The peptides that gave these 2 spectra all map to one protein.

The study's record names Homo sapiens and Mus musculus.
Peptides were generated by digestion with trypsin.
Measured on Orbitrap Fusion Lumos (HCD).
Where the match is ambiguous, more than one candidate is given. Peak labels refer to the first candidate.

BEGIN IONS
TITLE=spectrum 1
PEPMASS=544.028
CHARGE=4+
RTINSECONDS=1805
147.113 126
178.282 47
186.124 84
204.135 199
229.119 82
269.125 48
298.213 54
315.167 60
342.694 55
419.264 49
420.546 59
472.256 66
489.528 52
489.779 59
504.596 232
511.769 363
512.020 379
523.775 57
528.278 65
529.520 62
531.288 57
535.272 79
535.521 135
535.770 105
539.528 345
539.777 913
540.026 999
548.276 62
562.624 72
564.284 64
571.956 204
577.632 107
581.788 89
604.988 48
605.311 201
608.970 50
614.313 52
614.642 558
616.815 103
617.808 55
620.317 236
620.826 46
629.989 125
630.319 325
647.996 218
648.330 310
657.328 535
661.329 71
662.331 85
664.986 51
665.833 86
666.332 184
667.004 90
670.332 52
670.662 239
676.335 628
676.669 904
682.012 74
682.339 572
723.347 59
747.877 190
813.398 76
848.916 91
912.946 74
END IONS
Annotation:
* 147.11 = y1 +K
* 204.14 = y2 +G
* 531.29 = y5 +AQQ
* 662.33 = y6 +M
* 523.78 = y9^2 +LRD
* 616.82 = y10^2 +W
* 629.99 = y15^3
* 511.77 = y16^4 +R
* 528.28 = b4
* 342.69 = b5^2 +R
* 564.28 = b8^2 +EQW
* 620.83 = b9^2 +L
* 504.60 = b11^3 +RD
* 548.28 = b12^3 +M
* 571.96 = b13^3 +A
* 614.64 = b14^3 +Q
* 657.33 = b15^3 +Q
* 676.34 = b16^3 +G
* 186.12 = y2-18
* 315.17 = y3-17
* 269.13 = b2-17
* 747.88 = b11-17^2
* 813.40 = b12-17^2
* 848.92 = b13-17^2
* 912.95 = b14-17^2
* 539.53 = precursor-18^4
* 539.78 = precursor-17^4
* 512.02 = y16^4 isotope
* 540.03 = precursor-17^4 isotope
* 676.67 = b16^3 isotope
Top candidate: ERIEREQWLRDMAQQGK, 99%

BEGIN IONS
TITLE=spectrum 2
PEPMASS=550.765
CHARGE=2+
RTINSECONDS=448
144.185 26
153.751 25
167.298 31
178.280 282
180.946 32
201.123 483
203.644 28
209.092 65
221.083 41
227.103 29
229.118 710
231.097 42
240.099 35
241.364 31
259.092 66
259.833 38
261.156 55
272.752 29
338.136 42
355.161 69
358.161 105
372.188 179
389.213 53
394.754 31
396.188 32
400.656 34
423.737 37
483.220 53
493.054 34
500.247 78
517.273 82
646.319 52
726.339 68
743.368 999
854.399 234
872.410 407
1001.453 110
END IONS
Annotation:
* 261.16 = y2 +NK
* 389.21 = y3 +Q
* 517.27 = y4 +Q
* 646.32 = y5 +E
* 743.37 = y6 +P
* 372.19 = y6^2
* 872.41 = y7 +E
* 1001.45 = y8 +E
* 229.12 = b2 +VE
* 358.16 = b3 +E
* 500.25 = y4-17
* 726.34 = y6-17
* 854.40 = y7-18
* 201.12 = a2
* 209.09 = int(EP-18)
* 227.10 = int(EP)
* 231.10 = int(EE-28)
* 259.09 = int(EE)
* 355.16 = int(PEQ)
* 483.22 = int(PEQQ)
Top candidate: VEEPEQQNK, 99%

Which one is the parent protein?
Claspin (CLSPN, Q9HAW4, Homo sapiens).

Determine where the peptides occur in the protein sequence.
VEEPEQQNK (471-479), ERIEREQWLRDMAQQGK (1175-1191).

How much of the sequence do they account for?
26 of its 1339 residues (2%).